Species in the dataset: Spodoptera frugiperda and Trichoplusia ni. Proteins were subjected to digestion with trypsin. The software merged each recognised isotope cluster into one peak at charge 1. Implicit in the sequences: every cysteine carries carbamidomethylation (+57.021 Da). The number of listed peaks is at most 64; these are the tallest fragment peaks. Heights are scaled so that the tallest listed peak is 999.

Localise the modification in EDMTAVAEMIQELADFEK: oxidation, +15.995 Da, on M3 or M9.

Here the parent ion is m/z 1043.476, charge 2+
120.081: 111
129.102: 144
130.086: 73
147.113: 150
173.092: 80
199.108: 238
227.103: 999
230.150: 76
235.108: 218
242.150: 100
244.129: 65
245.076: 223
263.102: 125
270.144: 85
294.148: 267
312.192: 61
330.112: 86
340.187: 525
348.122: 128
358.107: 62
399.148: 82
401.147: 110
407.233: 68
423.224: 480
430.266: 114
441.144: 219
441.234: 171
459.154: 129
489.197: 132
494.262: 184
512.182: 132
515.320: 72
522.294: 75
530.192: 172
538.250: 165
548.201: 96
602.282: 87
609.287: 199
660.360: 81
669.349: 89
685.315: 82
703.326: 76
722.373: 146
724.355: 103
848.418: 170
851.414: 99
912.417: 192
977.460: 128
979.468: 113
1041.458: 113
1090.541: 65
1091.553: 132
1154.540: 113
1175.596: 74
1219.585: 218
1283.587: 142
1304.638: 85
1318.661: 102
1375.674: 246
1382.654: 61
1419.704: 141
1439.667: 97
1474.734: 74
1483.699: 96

When tested against b5+ at 548.201 and y12+ at 1439.667, the placement at M9 holds and the placement at M3 does not. EDMTAVAEM(+15.99)IQELADFEK, modified at M9.

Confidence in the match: secure
Peak annotations: 147.113 = y1+; 423.224 = y3+; 538.250 = y4+; 609.287 = y5+; 722.373 = y6+; 851.414 = y7+; 979.468 = y8+; 1439.667 = y12+; 245.076 = b2+; 548.201 = b5+; 129.102 = y1-H2O+; 130.086 = y1-NH3+; 1175.596 = y10-CH4SO+; 1304.638 = y11-CH4SO+; 1375.674 = y12-CH4SO+; 1474.734 = y13-CH4SO+; 358.107 = b3-H2O+; 459.154 = b4-H2O+; 530.192 = b5-H2O+; 348.122 = a3+; 242.150 = internal AVA; 120.081 = F immonium